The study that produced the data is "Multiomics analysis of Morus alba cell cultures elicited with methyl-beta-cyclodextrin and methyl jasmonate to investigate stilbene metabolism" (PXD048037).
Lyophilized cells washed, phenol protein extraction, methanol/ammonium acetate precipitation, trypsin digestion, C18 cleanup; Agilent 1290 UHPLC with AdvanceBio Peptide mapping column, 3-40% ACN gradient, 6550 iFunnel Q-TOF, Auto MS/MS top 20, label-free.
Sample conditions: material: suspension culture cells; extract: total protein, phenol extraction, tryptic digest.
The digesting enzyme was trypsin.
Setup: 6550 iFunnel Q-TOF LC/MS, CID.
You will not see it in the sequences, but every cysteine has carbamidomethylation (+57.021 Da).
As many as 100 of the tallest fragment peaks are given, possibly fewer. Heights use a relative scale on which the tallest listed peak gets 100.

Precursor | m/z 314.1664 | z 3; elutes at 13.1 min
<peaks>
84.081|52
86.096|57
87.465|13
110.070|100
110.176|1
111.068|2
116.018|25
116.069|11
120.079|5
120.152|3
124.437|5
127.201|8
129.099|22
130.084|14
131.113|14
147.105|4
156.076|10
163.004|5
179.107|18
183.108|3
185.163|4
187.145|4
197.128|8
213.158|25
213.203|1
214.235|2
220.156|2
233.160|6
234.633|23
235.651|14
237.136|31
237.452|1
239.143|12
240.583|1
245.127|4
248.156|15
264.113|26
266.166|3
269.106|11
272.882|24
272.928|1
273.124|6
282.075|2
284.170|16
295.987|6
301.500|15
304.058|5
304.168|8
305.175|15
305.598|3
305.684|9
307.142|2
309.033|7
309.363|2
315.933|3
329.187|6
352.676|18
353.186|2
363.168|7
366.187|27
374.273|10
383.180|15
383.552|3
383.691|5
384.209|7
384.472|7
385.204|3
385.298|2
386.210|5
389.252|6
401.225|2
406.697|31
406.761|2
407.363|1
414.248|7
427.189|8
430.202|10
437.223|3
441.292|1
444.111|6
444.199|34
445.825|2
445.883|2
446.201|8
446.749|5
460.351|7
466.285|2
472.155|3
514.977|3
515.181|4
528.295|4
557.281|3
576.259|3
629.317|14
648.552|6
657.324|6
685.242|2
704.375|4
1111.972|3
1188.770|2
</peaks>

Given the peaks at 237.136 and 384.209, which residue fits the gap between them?
Subtraction gives 147.073, which matches the residue mass of phenylalanine (F) (147.068).

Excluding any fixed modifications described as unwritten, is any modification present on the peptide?
None.

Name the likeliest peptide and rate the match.
HVFLCHK, probability 0.85

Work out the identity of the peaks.
m/z 110.07: immonium H
m/z 86.10: immonium L/I
m/z 84.08: immonium K-17
m/z 444.20: y_3
m/z 237.14: b_2
m/z 366.19: b_3-18
m/z 352.68: y_5^2
m/z 284.17: y_2
m/z 130.08: y_1-17
m/z 629.32: a_5
m/z 384.21: b_3
m/z 657.32: b_5
m/z 120.08: immonium F
m/z 557.28: y_4

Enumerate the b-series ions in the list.
b2, b3 and b5.

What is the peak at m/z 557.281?
For m/z 557.281, the assignment is y_4: the last 4 residues (LCHK), charge 1+.